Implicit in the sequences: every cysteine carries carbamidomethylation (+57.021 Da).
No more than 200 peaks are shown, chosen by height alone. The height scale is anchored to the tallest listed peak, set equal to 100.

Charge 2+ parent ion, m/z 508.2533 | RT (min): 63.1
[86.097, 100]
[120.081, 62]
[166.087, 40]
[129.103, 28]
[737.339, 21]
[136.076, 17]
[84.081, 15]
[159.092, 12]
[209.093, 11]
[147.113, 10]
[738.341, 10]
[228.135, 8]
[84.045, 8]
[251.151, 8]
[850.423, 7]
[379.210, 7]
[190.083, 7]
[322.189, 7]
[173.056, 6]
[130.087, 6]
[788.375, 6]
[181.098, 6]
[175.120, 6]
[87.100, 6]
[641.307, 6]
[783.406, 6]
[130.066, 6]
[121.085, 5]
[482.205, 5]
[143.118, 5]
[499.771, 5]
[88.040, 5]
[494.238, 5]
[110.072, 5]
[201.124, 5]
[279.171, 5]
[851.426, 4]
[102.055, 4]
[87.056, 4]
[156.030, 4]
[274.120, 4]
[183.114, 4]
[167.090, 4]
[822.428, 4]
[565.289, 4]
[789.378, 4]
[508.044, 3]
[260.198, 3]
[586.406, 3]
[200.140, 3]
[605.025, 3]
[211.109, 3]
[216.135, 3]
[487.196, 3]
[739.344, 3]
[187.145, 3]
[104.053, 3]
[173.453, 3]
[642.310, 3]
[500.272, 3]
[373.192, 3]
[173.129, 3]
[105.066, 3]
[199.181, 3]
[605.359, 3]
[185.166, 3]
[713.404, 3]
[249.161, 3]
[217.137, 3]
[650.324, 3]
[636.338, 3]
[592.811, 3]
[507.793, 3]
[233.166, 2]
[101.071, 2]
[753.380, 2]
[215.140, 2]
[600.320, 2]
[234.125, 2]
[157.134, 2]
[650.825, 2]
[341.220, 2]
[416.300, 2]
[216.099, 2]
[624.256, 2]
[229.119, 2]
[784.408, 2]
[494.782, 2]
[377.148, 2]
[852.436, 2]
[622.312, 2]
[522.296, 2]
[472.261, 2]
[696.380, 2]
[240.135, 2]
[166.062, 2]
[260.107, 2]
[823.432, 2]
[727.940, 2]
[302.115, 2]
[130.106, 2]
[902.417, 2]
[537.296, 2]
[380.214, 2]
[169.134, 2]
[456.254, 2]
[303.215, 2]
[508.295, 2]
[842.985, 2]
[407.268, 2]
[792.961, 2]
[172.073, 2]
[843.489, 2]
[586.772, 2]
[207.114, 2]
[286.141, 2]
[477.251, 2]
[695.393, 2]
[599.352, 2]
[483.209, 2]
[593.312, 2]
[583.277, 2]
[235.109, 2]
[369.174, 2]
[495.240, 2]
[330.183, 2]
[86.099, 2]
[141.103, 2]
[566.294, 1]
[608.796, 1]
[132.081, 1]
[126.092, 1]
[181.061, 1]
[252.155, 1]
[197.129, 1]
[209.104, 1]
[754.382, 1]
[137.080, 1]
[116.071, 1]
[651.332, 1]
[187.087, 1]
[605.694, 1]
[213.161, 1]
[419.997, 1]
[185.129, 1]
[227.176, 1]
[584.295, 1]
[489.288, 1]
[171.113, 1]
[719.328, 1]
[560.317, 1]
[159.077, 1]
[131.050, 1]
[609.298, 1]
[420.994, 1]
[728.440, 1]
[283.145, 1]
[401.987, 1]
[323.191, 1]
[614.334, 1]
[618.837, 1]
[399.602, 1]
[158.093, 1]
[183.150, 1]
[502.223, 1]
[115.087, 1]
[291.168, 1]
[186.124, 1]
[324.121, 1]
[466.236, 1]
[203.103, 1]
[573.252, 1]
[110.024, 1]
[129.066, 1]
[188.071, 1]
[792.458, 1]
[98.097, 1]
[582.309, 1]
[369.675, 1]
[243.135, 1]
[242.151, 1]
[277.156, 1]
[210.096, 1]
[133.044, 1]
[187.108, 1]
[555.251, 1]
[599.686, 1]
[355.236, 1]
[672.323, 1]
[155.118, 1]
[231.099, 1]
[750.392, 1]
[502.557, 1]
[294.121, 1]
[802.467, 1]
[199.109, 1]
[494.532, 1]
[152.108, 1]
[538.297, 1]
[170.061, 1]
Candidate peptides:
1. IHAGWGDLF [almost certain, 99%]
Mods: none | Theoretical neutral mass: 1014.4923 Da | Precursor mass error: -0.3 ppm | Bonds covered: 8 of 8 | Observed mass: 1014.492 Da | Cleavage: one end was not made by the enzyme | Stretches of unproven order: none
Interpreted peaks:
imm L/I	86.097
imm F	120.081
y1	166.087
b7	737.339
imm W	159.092
b7 isotope	738.341
b2	251.151
b8	850.423
b4	379.210
b3	322.189
int(GD)	173.056
imm L/I isotope	87.100
imm F isotope	121.085
imm D	88.040
imm H	110.072
int(DL-CO)	201.124
y2	279.171
b8 isotope	851.426
y1 isotope	167.090
a8	822.428
b5	565.289
b7 2nd isotope	739.344
int(AG-CO)	101.071
int(DL)	229.119
b8 2nd isotope	852.436
b6	622.312
a8 isotope	823.432
y8	902.417
a5	537.296
b4 isotope	380.214
int(GDL)	286.141
b7 2+	369.174
b5 isotope	566.294
b2 isotope	252.155
int(HA)	209.104
b7-H2O	719.328
b5 2+	283.145
b3 isotope	323.191
int(AG)	129.066
b7 2+ isotope	369.675
a5 isotope	538.297

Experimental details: Conditions of this sample: organism: mouse cecal microbiota; treatment: 100% U-13C glucose labelling; medium: deoxygenated M9 medium with 0.3 g/L sodium thioglycolate; setting: anaerobic incubation. The protease here was trypsin. Precursors were fragmented using HCD; instrument: Orbitrap Fusion Lumos.